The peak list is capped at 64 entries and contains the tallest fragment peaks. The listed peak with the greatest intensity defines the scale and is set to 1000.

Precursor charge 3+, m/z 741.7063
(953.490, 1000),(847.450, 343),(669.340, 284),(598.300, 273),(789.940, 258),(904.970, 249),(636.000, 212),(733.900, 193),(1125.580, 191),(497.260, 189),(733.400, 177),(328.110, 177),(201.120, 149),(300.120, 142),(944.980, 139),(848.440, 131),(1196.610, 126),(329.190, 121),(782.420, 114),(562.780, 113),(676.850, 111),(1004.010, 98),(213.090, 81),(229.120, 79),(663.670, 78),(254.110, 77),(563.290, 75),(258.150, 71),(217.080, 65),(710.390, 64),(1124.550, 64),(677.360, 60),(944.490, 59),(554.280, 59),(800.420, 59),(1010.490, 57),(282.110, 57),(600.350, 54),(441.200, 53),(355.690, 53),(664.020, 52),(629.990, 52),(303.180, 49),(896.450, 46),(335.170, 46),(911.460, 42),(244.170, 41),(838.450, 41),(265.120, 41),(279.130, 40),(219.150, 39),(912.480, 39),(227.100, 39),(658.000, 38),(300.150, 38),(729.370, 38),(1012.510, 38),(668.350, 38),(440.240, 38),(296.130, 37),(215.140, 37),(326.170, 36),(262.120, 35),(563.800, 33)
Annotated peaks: {"303.180": "y2 +QR", "440.240": "y3 +H", "497.260": "y4 +G", "598.300": "y5 +T", "669.340": "y6 +A", "335.170": "y6(2+)", "782.420": "y7 +L", "911.460": "y8 +E", "1012.510": "y9 +T", "1196.610": "y11 +PS", "676.850": "y12(2+) +R", "733.400": "y13(2+) +L", "789.940": "y14(2+) +L", "847.450": "y15(2+) +D", "904.970": "y16(2+) +D", "953.490": "y17(2+) +P", "1004.010": "y18(2+) +T", "217.080": "b2 +ES", "1124.550": "b10", "562.780": "b10(2+)", "326.170": "y6-H2O(2+)", "668.350": "y12-NH3(2+)", "838.450": "y15-H2O(2+)", "896.450": "y16-NH3(2+)", "944.490": "y17-H2O(2+)", "944.980": "y17-NH3(2+)", "300.120": "b3-H2O", "1010.490": "b9-NH3", "554.280": "b10-NH3(2+)", "328.110": "internal PDD", "733.900": "y13(2+) M+1"}
Assignment: ESTPDDLLRPSTELATGHQR 99%
Calculated monoisotopic mass: 2222.0927 Da
Explained intensity: 67%
Bond coverage: 17 of 19
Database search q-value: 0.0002
Protein match: NLR family member X1 (Nlrx1, Q5FVQ8)
Taxon: Rattus norvegicus
Observed mass: 2222.097 Da

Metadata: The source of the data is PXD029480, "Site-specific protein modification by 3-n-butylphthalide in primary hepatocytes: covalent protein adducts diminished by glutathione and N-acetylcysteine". Organism(s): Rattus norvegicus. Enzymatic digestion was performed using trypsin. The measurements were made on Q Exactive HF-X.